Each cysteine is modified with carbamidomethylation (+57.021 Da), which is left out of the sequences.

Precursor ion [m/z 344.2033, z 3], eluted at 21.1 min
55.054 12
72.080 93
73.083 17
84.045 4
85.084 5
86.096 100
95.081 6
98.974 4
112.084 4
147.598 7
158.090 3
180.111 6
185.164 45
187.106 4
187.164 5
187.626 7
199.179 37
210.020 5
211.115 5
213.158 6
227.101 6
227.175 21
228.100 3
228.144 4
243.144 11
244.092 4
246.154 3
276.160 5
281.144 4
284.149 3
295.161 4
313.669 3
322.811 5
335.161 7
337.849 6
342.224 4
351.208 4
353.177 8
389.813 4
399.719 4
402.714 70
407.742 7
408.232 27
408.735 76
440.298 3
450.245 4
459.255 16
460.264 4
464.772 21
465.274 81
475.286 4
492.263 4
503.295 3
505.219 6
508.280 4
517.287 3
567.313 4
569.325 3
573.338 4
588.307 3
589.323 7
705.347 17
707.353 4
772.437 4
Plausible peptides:
- LLVSDEARK [0.80]
What each peak is:
55.054 12 n/a
72.080 93 immonium V
73.083 17 immonium V 13C
84.045 4 immonium E-H2O
85.084 5 n/a
86.096 100 immonium L/I
95.081 6 n/a
98.974 4 n/a
112.084 4 n/a
147.598 7 n/a
158.090 3 n/a
180.111 6 n/a
185.164 45 int LV-CO
187.106 4 int VS
187.164 5 n/a
187.626 7 y(3)++
199.179 37 a(2)
210.020 5 n/a
211.115 5 n/a
213.158 6 int LV
227.101 6 n/a
227.175 21 b(2)
228.100 3 n/a
228.144 4 int AR
243.144 11 y(4)-H2O++
244.092 4 n/a
246.154 3 n/a
276.160 5 n/a
281.144 4 n/a
284.149 3 n/a
295.161 4 n/a
313.669 3 n/a
322.811 5 n/a
335.161 7 n/a
337.849 6 n/a
342.224 4 n/a
351.208 4 n/a
353.177 8 y(6)++
389.813 4 n/a
399.719 4 n/a
402.714 70 y(7)++
407.742 7 n/a
408.232 27 n/a
408.735 76 n/a
440.298 3 n/a
450.245 4 y(8)-H2O++
459.255 16 y(8)++
460.264 4 n/a
464.772 21 n/a
465.274 81 n/a
475.286 4 n/a
492.263 4 n/a
503.295 3 y(4)
505.219 6 n/a
508.280 4 n/a
517.287 3 n/a
567.313 4 n/a
569.325 3 n/a
573.338 4 n/a
588.307 3 n/a
589.323 7 n/a
705.347 17 y(6)
707.353 4 n/a
772.437 4 n/a

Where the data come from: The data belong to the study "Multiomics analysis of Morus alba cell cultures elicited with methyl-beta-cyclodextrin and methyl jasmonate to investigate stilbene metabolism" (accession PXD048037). The sample derives from Morus alba. Sample conditions: material: suspension culture cells; extract: total protein, phenol extraction, tryptic digest. Proteins were subjected to digestion with trypsin. Which instrument and fragmentation? 6550 iFunnel Q-TOF LC/MS and CID.